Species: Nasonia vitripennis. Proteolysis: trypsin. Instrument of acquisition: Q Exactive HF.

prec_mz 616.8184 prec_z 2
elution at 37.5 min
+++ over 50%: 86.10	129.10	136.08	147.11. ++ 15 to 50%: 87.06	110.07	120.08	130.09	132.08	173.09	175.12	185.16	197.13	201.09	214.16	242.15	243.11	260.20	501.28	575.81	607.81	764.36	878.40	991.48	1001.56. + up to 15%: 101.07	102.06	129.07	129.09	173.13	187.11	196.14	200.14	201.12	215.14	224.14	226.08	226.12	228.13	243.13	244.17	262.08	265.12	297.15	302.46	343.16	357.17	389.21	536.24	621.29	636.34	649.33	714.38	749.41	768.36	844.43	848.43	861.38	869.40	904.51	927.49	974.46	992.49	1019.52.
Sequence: QIINDLM[Oxidation]NQK
Conf.: firm
Modifications: oxidation on M7; Formula: C51H89N15O18S; Calculated mass: 1231.6231 Da; Error: -0.7 ppm; Explained intensity: 44%; Bonds covered: 7 of 9; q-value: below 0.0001; From protein: Tektin (100117356, A0A7M7H5I6); Residues: 261-270; Organism: Nasonia vitripennis; Measured neutral mass: 1231.622 Da; Order not fixed by the main ion series: Q1-I2, N8-Q9
Ion assignments:
86.10: immonium L/I
87.06: immonium N
101.07: a1
129.10: y1-H2O
130.09: y1-NH3
147.11: y1
214.16: a2
224.14: b2-H2O
242.15: b2
343.16: IND internal
389.21: y3
536.24: y4
607.81: p-H2O(2+)
649.33: y5
764.36: y6
844.43: b7
861.38: y7-NH3
878.40: y7
927.49: y8-CH4SO
974.46: y8-NH3
991.48: y8